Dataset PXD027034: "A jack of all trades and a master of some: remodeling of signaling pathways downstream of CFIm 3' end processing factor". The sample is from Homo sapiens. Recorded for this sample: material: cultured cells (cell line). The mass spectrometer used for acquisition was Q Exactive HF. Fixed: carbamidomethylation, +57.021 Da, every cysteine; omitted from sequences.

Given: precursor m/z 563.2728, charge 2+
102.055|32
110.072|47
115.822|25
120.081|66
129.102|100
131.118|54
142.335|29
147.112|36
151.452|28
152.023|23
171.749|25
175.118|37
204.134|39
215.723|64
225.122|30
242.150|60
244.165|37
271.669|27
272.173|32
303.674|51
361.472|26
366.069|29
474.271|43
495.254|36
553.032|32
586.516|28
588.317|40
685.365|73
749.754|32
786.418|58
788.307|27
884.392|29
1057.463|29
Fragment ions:
* 147.112 = y1
* 244.165 = y2
* 884.392 = y7
* 242.150 = b2
* 129.102 = y1-H2O
* 474.271 = y4-H3PO4
* 588.317 = y5-H3PO4
* 685.365 = y6-H3PO4
* 786.418 = y7-H3PO4
* 225.122 = b2-NH3
* 120.081 = immonium F
Candidates, best first:
  LQTPNT[Phospho]FPK (confidence 99%)
Modified residues: phosphorylation on T6 | Molecular formula: C48H77N12O17P | Monoisotopic mass: 1124.5267 Da | Precursor error: +3.8 ppm | Bonds covered: 3 of 8 | From protein: Nucleolar and coiled-body phosphoprotein 1 (NOLC1, Q14978) | Observed mass: 1124.531 Da